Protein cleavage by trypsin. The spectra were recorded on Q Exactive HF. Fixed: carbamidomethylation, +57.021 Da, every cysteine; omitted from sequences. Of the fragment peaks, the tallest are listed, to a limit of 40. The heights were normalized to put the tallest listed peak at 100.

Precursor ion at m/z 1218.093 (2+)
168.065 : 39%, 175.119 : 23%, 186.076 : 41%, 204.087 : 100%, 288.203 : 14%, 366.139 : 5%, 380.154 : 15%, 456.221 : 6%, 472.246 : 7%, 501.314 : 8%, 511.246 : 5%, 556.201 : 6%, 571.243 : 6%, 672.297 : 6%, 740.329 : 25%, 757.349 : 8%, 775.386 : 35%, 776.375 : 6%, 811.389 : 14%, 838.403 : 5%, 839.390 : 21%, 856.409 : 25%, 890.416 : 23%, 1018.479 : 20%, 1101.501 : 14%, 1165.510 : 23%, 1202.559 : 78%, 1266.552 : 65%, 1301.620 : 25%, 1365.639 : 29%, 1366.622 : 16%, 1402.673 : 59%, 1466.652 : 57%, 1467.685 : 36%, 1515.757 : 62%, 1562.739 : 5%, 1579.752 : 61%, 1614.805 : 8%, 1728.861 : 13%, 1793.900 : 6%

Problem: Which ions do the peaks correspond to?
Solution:
175.119 y1
288.203 y2
472.246 b5
501.314 y4
511.246 b6-H2O
740.329 b8-NH3
757.349 b8
775.386 y6
838.403 b9-H2O
839.390 b9-NH3
856.409 b9
890.416 y7
1018.479 y8
1165.510 y9
1202.559 y10-CH4SO
1266.552 y10
1301.620 y11-CH4SO
1365.639 y11
1402.673 y12-CH4SO
1466.652 y12
1515.757 y13-CH4SO
1562.739 y13-NH3
1579.752 y13
1728.861 y15-CH4SO

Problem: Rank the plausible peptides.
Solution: ALTDAGNNVLTVTM[Oxidation]QDCNNVIR [0.99]

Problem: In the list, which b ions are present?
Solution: b5, b8 and b9.